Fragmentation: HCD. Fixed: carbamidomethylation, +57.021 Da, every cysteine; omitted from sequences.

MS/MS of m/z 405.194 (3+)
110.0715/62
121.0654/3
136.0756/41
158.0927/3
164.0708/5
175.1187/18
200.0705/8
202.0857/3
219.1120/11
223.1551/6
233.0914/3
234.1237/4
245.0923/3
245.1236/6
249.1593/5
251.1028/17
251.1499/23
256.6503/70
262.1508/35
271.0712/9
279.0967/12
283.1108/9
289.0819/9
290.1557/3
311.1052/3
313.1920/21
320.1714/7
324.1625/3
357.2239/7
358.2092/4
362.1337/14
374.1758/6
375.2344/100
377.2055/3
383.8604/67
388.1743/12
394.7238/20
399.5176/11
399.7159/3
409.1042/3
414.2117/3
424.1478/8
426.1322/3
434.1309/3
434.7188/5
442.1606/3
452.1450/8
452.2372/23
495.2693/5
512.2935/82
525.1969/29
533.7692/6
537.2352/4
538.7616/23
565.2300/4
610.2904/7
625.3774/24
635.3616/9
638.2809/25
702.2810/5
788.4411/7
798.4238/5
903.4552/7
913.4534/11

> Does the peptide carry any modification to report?
Yes, record oxidation on M1.

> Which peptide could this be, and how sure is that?
M[Oxidation]YDYLHLSR
Assignment confidence: 0.99

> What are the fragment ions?
y3 375.2344
y4 512.2935
y4++ 256.6503
precursor-CH4SO+++ 383.8604
imm(H) 110.0715
imm(Y) 136.0756
y2 262.1508
b4-CH4SO 525.1969
b5-CH4SO 638.2809
y5 625.3774
y7++ 452.2372
int LH 251.1499
y5++ 313.1920
y6++ 394.7238
y1 175.1187
int YD-CO 251.1028
b3-CH4SO 362.1337
int YD 279.0967
precursor-NH3+++ 399.5176
a2 283.1108
y6 788.4411
y3-H2O 357.2239
int LH-CO 223.1551
y8++ 533.7692
y2-NH3 245.1236
b5 702.2810
y4-NH3 495.2693
y3-NH3 358.2092
int YDY 442.1606
b2 311.1052
y1-NH3 158.0927
int YLH 414.2117
b3 426.1322

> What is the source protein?
Platelet-activating factor acetylhydrolase IB subunit alpha1 (PAFAH1B3, Q15102), residues 190 to 198.

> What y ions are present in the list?
y1, y2, y3, y4, y5, y6, y7 and y8.